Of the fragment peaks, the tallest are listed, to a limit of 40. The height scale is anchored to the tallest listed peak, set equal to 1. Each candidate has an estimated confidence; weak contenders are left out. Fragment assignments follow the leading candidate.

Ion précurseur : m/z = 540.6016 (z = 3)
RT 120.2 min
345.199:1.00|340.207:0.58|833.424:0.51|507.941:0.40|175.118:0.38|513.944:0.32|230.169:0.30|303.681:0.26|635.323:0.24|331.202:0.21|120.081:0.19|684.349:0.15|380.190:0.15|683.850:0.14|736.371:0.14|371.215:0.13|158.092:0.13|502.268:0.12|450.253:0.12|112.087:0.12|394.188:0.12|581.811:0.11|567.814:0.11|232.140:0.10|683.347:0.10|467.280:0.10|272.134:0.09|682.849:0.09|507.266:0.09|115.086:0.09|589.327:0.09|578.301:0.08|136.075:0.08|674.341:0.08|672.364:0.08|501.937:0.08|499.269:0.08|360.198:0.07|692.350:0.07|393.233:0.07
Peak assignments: 175.118 = y1; 360.198 = y3; 507.266 = y4; 578.301 = y5; 635.323 = y6; 736.371 = y7; 833.424 = y8; 393.233 = b1; 450.253 = b2; 303.681 = b3++; 394.188 = b4++; 158.092 = y1-NH3; 272.134 = y2-NH3; 589.327 = b3-NH3; 345.199 = b4-H3PO4++; 581.811 = b9-H3PO4++; 507.941 = prec-H3PO4+++; 112.087 = immonium R-NH3; 120.081 = immonium F; 136.075 = immonium Y; 230.169 = intact tag
Ranking:
1. [TMT6plex]-YGRT[Phospho]PTGAFANR - 0.99
Modified residues: a TMT 6/10/11-plex tag on the N-terminus and phosphorylation on T4; Molecular formula: C65[13C]4H108N20[15N]O22P; Calculated mass: 1618.7820 Da; Mass error: +0.6 ppm; Order taken from the database: A10-N11

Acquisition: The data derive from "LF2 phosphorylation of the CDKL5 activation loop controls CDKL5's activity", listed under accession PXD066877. organism=Chlamydomonas reinhardtii. Sample conditions: method: TMT 6-plex, Q Exactive Plus. Protein cleavage by trypsin. MS2 fragmentation method: HCD.